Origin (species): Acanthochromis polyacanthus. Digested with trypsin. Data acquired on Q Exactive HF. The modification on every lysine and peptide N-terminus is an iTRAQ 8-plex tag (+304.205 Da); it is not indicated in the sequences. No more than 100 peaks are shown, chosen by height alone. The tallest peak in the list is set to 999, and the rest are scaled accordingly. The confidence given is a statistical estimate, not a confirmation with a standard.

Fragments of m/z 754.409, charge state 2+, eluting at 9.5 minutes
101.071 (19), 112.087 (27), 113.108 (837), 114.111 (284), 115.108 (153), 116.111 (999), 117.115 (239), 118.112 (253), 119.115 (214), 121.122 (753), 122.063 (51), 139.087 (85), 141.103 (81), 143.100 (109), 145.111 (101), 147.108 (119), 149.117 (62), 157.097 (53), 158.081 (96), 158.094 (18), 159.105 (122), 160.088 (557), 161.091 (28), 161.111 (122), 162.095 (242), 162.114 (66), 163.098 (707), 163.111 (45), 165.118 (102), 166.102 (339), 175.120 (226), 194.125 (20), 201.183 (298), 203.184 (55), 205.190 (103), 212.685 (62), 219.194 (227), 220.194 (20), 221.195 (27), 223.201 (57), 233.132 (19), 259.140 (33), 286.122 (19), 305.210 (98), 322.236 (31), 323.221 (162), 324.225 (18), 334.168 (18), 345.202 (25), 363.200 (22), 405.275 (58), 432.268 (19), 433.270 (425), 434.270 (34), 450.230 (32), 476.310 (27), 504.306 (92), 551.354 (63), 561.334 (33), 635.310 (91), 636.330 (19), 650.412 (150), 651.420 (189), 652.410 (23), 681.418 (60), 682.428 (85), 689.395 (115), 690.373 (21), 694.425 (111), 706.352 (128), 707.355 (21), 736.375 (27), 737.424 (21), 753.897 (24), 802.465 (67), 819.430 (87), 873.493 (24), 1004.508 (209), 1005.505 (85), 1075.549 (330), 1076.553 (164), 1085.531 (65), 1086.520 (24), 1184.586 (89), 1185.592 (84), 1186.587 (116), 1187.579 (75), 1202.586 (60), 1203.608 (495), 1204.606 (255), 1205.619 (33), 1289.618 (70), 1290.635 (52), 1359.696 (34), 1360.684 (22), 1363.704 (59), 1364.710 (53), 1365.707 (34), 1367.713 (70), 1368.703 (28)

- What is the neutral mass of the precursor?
  First m/z − 1.00728, then × 2: 1506.803 Da.

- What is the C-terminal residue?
  That is arginine (R).

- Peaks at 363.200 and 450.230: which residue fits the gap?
  The gap is 87.030, which matches serine (S), residue mass 87.032.

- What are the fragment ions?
  - Q immonium, 101.07
- R-NH3 immonium, 112.09
- tag reporter, 113.11
- tag reporter, 114.11
- tag reporter, 115.11
- tag reporter, 116.11
- tag reporter, 117.12
- tag reporter, 118.11
- tag reporter, 119.12
- tag reporter, 121.12
- y1-NH3, 158.09
- y1, 175.12
- y2-NH3, 259.14
- cleaved tag, 305.21
- y3, 363.20
- a1, 405.28
- b1, 433.27
- b1 13C, 434.27
- y4, 450.23
- a2, 476.31
- b2, 504.31
- b3, 561.33
- y6, 635.31
- b4, 689.40
- y7, 706.35
- y7 13C, 707.36
- b5, 802.47
- y8, 819.43
- b6, 873.49
- y10, 1004.51
- y10 13C, 1005.51
- y11, 1075.55
- y11 13C, 1076.55

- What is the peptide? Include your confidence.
  1. QAGQIAGQSSTR | 99%

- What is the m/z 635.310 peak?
  Assignment for m/z 635.310: y6, i.e. the last 6 residues (GQSSTR), charge 1+.

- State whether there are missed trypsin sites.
  Zero.

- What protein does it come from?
  TGF-beta-activated kinase 1 and MAP3K7-binding protein 1 (A0A3Q1EZW3), residues 233 to 244.

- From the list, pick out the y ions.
  y1, y3, y4, y6, y7, y8, y10 and y11.